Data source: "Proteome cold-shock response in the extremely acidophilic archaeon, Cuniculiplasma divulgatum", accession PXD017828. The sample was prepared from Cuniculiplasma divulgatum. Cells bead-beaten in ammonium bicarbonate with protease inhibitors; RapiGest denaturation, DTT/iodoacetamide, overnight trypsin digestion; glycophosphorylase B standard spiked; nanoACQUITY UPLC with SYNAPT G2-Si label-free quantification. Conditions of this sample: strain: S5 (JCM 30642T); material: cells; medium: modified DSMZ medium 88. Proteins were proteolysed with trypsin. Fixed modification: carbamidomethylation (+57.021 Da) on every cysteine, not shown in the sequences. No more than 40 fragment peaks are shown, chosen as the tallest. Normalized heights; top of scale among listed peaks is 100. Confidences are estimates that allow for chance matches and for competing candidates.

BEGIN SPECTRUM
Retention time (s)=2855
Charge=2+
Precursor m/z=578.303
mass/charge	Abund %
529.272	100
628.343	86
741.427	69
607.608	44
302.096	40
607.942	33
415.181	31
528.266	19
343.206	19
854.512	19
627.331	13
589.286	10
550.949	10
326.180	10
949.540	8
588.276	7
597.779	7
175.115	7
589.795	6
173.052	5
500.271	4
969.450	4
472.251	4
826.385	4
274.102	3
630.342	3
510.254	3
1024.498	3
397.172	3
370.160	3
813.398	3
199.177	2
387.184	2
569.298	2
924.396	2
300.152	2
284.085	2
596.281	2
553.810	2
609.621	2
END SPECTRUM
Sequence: DGELLVGEPAR
How sure: firm, 99%
Could also be: none
PTMs: none; Formula: C49H82N14O18; Bond coverage: 7 of 10; Protein's organism: Cuniculiplasma divulgatum
Annotated peaks: y_5 (529.272); y_6 (628.343); y_7 (741.427); b_3 (302.096); b_4 (415.181); b_5 (528.266); y_3 (343.206); y_8 (854.512); b_6 (627.331); y_3-NH3 (326.180); b_2 (173.052); a_5 (500.271); y_4 (472.251); a_3 (274.102); b_5-H2O (510.254); b_4-H2O (397.172); b_8 (813.398); a_4 (387.184); precursor-H2O++ (569.298); b_3-H2O (284.085)